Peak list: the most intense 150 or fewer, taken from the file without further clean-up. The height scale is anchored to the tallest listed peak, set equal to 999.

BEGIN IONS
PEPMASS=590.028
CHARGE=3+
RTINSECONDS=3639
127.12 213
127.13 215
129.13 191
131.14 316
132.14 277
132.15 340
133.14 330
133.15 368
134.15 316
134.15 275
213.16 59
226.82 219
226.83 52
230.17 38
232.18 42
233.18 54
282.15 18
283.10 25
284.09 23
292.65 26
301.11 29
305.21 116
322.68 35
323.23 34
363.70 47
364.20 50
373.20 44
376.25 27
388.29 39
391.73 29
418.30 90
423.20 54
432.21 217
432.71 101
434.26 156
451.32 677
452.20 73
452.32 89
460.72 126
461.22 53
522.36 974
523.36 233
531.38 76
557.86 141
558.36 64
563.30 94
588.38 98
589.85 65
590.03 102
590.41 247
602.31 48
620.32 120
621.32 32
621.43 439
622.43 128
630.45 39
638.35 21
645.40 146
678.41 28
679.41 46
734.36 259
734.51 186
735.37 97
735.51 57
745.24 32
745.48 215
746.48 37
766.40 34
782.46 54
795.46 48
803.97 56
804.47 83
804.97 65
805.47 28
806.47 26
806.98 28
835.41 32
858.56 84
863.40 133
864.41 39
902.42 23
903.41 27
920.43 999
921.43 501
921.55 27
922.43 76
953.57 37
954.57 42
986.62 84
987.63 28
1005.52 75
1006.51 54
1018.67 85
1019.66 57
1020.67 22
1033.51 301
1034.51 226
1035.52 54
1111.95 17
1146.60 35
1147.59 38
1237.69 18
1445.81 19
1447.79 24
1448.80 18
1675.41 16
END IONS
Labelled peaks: reporter = 127.12 | reporter = 127.13 | reporter = 129.13 | reporter = 131.14 | reporter = 132.14 | reporter = 132.15 | reporter = 133.14 | reporter = 133.15 | reporter = 134.15 | reporter = 134.15 | cleaved tag = 305.21 | y4(2+) = 391.73 | b1 = 418.30 | y1 = 451.32 | y1+i = 452.32 | b2 = 531.38 | y2 = 588.38 | precursor(3+) = 590.03 | b3 = 630.45 | y3 = 645.40 | b4 = 745.48 | b4+i = 746.48 | y4 = 782.46 | b5 = 858.56 | b6 = 986.62 | b6+i = 987.63 | y8 = 1237.69
ID: (tmtpro)-LLVDIQHGHK(tmtpro)
Est. probability: 0.99
Mods: a TMTpro tag on the N-terminus and a TMTpro tag on K10; Molecular formula: C68[13C]14H136N18[15N]4O20; Calculated mass: 1767.0652 Da; Intensity explained: 37%
Apparently also in the isolation window: (tmtpro)-EEGNEGILVAK(tmtpro) [z=3] - y2 = 522.36 | b2 = 563.30 | b3 = 620.32 | y3 = 621.43 | b4 = 734.36 | y4 = 734.51 | b5 = 863.40 | b6 = 920.43 | b7 = 1033.51 | b8 = 1146.60

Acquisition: Enzymatic digestion was performed using trypsin. The instrument used was Orbitrap Fusion Lumos.